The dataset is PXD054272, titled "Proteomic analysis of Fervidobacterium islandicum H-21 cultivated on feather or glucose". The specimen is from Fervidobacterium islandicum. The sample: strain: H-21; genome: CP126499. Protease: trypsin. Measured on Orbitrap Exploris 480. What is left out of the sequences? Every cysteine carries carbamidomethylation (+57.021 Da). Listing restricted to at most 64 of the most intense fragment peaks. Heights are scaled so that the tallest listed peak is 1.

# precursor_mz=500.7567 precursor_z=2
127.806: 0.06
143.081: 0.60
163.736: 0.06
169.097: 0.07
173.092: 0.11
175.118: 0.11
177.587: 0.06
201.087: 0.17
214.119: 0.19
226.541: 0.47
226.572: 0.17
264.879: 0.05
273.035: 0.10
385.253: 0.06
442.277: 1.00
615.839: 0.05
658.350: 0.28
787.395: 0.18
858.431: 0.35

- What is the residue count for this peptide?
  The peptide has 10 residues.

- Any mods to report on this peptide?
  No.

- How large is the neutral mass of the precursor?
  999.499 Da, obtained as 2 × (m/z − 1.00728).

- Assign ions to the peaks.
  - 175.118: y1
- 442.277: y4
- 658.350: y6
- 787.395: y7
- 858.431: y8
- 143.081: b2
- 214.119: b3
- 169.097: internal PA
- 173.092: internal AE-CO
- 201.087: internal AE

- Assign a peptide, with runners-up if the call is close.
  AAAETDPAVR [99%]

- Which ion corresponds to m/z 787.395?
  The signal at m/z 787.395 corresponds to y7, namely the last 7 residues (ETDPAVR), charge 1+.

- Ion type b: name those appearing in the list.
  b2 and b3.

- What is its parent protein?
  ABC transporter substrate-binding protein (NA23_03665, A0AAI8CK95), residues 553 to 562.

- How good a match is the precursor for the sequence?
  Since the calculated m/z is 500.7565, the error works out to +0.3 ppm.